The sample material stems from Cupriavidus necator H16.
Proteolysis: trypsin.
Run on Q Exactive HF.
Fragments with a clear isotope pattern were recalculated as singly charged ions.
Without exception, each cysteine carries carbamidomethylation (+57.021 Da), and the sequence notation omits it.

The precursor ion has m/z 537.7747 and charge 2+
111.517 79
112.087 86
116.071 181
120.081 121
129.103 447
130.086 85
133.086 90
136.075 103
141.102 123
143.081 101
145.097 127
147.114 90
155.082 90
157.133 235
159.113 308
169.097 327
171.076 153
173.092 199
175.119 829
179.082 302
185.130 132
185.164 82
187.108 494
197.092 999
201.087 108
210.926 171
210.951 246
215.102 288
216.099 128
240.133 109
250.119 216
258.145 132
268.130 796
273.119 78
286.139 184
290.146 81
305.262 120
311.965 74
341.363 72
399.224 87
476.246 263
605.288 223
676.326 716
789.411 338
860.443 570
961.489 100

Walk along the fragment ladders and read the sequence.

The precursor is at m/z 537.7747, its charge is 2+, and its neutral mass is 1073.535 Da.

y ions in order from the C-terminus, measured from water plus a proton (19.018):
y1 175.119: +156.101 = R
y2 290.146: +115.027 = D
y4 476.246: +186.100 = tentatively S + V, order unknown
y5 605.288: +129.042 = E
y6 676.326: +71.038 = A
y7 789.411: +113.085 = L/I
y8 860.443: +71.032 = A
y9 961.489: +101.046 = T
Last y -> MH+ (whole peptide): 113.05 = A with the terminal +42.01

b ions, from the N-terminus, starting at a proton (1.007):
b2 215.102: +214.095 = tentatively D + V, order unknown
b3 286.139: +71.037 = A
b4 399.224: +113.085 = L/I

Sequence with mass gaps: [+42.0106]-ATALAE[gap 186.100]DR. L stands for leucine or isoleucine, which have the same mass.

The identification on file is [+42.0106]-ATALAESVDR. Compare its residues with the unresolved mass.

186.100 Da is SV, whose residues add up to 186.100.
The whole peptide comes to 1073.535 Da, against 1073.535 measured.

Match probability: 85%
Ion assignments: b_2-H2O+ 197.092, y_1+ 175.119, b_3-H2O+ 268.130, y_6+ 676.326, y_8+ 860.443, a_2+ 187.108, y_7+ 789.411, b_2+ 215.102, y_4+ 476.246, internal-AL-CO 157.133, y_5+ 605.288, internal-TA 173.092, b_3+ 286.139, internal-AL 185.130, a_3+ 258.145, internal-TA-CO 145.097, internal-AE 201.087, y_9+ 961.489, internal-TA-H2O 155.082, b_4+ 399.224, imm. R-NH3 112.087, y_2+ 290.146, y_2-NH3+ 273.119